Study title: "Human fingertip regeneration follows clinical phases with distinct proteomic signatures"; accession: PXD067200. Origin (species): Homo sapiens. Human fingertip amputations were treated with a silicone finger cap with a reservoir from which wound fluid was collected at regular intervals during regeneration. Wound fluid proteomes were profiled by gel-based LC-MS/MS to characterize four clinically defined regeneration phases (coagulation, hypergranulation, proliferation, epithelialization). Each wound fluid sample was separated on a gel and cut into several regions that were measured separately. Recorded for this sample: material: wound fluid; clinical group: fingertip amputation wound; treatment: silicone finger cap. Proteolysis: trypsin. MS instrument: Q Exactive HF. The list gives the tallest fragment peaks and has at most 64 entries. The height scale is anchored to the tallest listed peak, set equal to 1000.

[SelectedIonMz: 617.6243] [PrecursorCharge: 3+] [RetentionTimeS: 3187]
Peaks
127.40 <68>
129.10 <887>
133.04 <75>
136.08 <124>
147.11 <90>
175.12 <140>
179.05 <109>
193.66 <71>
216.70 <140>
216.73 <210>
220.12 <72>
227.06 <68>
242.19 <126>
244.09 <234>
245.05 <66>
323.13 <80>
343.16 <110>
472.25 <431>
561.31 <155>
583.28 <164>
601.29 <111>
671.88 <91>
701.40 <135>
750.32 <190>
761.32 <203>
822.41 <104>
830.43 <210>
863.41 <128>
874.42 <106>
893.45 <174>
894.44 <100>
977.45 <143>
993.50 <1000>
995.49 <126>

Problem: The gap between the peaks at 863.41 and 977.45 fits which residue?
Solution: Observed difference: 114.04. Matching residue: asparagine (N). Residue mass: 114.04.

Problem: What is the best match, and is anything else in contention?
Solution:
1. KLC[Carbamidomethyl]M[Oxidation]GSGLNLC[Carbamidomethyl]EPNNK 99%

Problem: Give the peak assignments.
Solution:
ion	m/z
y1-18	129.10
C(cam) immonium	133.04
y1	147.11
b2	242.19
y4	472.25
y5-18	583.28
y5	601.29
b7	750.32
y6	761.32
b8	863.41
y7	874.42
b9	977.45

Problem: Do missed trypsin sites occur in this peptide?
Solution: 1, located after K1.